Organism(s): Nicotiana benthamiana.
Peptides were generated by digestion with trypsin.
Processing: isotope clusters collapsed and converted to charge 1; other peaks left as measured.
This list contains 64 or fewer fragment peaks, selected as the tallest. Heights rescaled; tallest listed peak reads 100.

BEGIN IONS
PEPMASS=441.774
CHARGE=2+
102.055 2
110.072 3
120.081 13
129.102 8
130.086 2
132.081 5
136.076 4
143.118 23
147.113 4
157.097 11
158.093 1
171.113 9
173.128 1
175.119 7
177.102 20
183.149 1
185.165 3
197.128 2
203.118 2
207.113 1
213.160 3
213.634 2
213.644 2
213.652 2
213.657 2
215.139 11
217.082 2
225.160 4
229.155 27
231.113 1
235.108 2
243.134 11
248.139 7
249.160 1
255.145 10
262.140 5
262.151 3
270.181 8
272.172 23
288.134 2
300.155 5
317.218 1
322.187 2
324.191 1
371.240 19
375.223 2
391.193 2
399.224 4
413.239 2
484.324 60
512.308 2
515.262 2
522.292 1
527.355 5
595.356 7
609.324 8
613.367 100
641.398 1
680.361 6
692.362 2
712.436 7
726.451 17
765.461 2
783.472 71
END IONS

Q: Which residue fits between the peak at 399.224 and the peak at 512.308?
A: The two peaks differ by 113.084; this matches leucine or isoleucine (L/I), residue mass 113.084.

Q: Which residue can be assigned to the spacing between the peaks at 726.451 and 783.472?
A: The gap amounts to 57.021; the matching residue is glycine (G) at residue mass 57.021.

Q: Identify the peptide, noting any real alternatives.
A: VGIELVPR
Match confidence: 0.99

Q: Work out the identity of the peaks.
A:
102.055 → Imm-E
129.102 → a2
143.118 → GI-CO internal
157.097 → b2
158.093 → y1-NH3
171.113 → GI internal
175.119 → y1
185.165 → LV-CO internal
197.128 → VP internal
213.160 → LV internal
215.139 → IE-CO internal
243.134 → IE internal
255.145 → y2-NH3
270.181 → b3
272.172 → y2
300.155 → GIE internal
371.240 → y3
399.224 → b4
413.239 → GIEL internal
484.324 → y4
512.308 → b5
595.356 → y5-H2O
613.367 → y5
726.451 → y6
765.461 → y7-H2O
783.472 → y7

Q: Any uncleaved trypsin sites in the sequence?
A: None were missed.

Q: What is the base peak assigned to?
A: The peak at m/z 613.367 is y5: the last 5 residues (ELVPR), charge 1+.